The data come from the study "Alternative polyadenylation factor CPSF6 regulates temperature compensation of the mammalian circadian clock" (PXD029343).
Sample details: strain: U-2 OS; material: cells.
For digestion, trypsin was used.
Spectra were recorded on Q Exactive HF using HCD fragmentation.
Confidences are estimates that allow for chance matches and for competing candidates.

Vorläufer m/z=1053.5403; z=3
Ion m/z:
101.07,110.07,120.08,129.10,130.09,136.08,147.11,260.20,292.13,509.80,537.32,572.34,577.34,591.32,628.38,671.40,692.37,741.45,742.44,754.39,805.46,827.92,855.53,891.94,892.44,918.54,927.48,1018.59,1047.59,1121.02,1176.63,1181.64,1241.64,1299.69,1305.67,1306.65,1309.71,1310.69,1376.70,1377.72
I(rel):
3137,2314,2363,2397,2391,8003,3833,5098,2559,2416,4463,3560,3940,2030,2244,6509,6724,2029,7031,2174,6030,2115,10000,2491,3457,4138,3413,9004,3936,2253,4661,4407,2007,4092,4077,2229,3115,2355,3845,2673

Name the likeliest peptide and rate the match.
1. LAHHLVALYYQSEEQAEEELLDM[+15.9949]AVLK - confident

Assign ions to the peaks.
| m/z | ion |
|---|---|
| 147.11 | y1 |
| 260.20 | y2 |
| 577.34 | y5 |
| 692.37 | y6 |
| 805.46 | y7 |
| 918.54 | y8 |
| 1047.59 | y9 |
| 1176.63 | y10 |
| 1305.67 | y11 |
| 1376.70 | y12 |
| 572.34 | b5 |
| 671.40 | b6 |
| 742.44 | b7 |
| 855.53 | b8 |
| 1018.59 | b9 |
| 509.80 | b9 2+ |
| 1181.64 | b10 |
| 591.32 | b10 2+ |
| 1309.71 | b11 |
| 827.92 | b14 2+ |
| 891.94 | b15 2+ |
| 927.48 | b16 2+ |
| 1121.02 | b19 2+ |
| 129.10 | y1-H2O |
| 130.09 | y1-NH3 |
| 741.45 | y7-CH4SO |
| 754.39 | b13-H2O 2+ |
| 292.13 | int YQ |
| 101.07 | Q immonium |
| 110.07 | H immonium |
| 136.08 | Y immonium |
| 892.44 | b15 2+ 13C |

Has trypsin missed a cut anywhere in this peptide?
Count: 0.

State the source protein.
DNA replication licensing factor MCM4 (MCM4, P33991), residues 662 to 688.

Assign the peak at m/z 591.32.
The peak at m/z 591.32 belongs to b10 2+, i.e. the first 10 residues (LAHHLVALYY), charge 2+.

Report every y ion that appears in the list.
y1, y2, y5, y6, y7, y8, y9, y10, y11 and y12.